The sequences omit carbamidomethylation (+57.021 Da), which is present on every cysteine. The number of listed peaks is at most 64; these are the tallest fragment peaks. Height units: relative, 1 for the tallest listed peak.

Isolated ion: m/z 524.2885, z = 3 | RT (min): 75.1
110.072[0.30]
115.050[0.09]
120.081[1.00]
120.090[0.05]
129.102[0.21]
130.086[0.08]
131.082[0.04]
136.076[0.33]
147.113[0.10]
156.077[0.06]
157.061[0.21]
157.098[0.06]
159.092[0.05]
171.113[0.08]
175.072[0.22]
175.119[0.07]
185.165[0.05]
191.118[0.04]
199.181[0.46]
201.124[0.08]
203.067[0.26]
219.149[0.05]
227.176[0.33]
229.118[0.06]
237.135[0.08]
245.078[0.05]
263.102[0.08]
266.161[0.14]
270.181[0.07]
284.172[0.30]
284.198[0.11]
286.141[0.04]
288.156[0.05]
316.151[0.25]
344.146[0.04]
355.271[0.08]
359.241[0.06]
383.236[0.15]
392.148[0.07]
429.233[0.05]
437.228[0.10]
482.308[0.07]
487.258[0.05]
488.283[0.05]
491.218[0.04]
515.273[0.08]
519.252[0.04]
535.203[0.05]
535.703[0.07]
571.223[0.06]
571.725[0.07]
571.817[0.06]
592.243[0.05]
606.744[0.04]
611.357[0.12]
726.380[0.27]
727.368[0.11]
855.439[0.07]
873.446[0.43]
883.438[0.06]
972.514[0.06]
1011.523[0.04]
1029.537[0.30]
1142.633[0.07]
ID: SDILLGVFDEVVHK
Estimated confidence: 0.99
Theoretical neutral mass: 1569.8403 Da
Explained intensity: 77%
Bond coverage: 12 of 13
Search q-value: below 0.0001
Residues the ladder does not order: S1-D2
Fragment assignments: 147.113 -> y1; 284.172 -> y2; 383.236 -> y3; 482.308 -> y4; 611.357 -> y5; 726.380 -> y6; 873.446 -> y7; 437.228 -> y7++; 972.514 -> y8; 1029.537 -> y9; 515.273 -> y9++; 1142.633 -> y10; 571.817 -> y10++; 203.067 -> b2; 316.151 -> b3; 429.233 -> b4; 129.102 -> y1-H2O; 130.086 -> y1-NH3; 266.161 -> y2-H2O; 855.439 -> y7-H2O; 1011.523 -> y9-H2O; 175.072 -> a2; 288.156 -> a3; 157.098 -> GV internal; 171.113 -> LG internal; 199.181 -> IL-CO internal; 201.124 -> DI-CO internal; 227.176 -> IL internal; 229.118 -> DI internal; 237.135 -> VH internal; 245.078 -> DE internal; 263.102 -> FD internal; 270.181 -> LGV internal; 284.198 -> LLG internal; 344.146 -> DEV internal; 392.148 -> FDE internal; 491.218 -> VFDE internal; 110.072 -> H immonium; 120.081 -> F immonium

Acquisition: Enzyme: trypsin. Fragmentation by HCD.